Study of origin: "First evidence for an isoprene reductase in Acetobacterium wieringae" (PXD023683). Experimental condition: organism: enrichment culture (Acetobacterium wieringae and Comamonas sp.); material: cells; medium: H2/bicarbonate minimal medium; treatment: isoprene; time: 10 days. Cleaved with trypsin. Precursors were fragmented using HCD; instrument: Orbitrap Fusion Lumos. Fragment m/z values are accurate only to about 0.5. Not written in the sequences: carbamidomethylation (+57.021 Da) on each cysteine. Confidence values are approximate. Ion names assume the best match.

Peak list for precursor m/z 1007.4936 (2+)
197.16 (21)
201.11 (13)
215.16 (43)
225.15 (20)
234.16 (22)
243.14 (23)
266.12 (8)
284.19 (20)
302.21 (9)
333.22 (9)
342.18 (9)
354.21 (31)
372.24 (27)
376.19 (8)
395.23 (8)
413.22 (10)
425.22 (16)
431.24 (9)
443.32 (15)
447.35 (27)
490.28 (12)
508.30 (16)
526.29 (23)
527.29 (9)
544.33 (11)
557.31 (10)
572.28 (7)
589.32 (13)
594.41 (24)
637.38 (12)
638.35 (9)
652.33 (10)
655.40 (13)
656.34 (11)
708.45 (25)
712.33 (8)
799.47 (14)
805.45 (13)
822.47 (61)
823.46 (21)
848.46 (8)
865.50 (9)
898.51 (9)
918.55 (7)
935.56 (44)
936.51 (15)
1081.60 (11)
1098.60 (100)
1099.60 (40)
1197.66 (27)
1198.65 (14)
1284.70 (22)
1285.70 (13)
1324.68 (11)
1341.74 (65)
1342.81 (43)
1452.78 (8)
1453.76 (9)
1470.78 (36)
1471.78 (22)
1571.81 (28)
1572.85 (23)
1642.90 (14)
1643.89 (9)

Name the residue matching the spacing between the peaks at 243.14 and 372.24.
That is a gap of 129.10, so it matches glutamate (E) (residue mass 129.04).

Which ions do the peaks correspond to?
234.16 y2, 333.22 y3, 447.35 y4, 594.41 y5, 708.45 y6, 822.47 y7, 935.56 y8, 1098.60 y9, 1197.66 y10, 1284.70 y11, 1341.74 y12, 1470.78 y13, 1571.81 y14, 1642.90 y15, 243.14 b2, 372.24 b3, 443.32 b4, 544.33 b5, 805.45 y7-NH3, 918.55 y8-NH3, 1081.60 y9-NH3, 1324.68 y12-NH3, 1452.78 y13-H2O, 1453.76 y13-NH3, 225.15 b2-H2O, 354.21 b3-H2O, 425.22 b4-H2O, 526.29 b5-H2O, 655.40 b6-H2O, 712.33 b7-H2O, 799.47 b8-H2O, 898.51 b9-H2O, 215.16 a2, 527.29 b5-H2O 13C, 823.46 y7 13C, 936.51 y8 13C, 1099.60 y9 13C, 1198.65 y10 13C, 1285.70 y11 13C, 1342.81 y12 13C, 1471.78 y13 13C, 1572.85 y14 13C, 1643.89 y15 13C

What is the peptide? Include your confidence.
- EIEATEGSVYINNFNVSK (prob. 99%)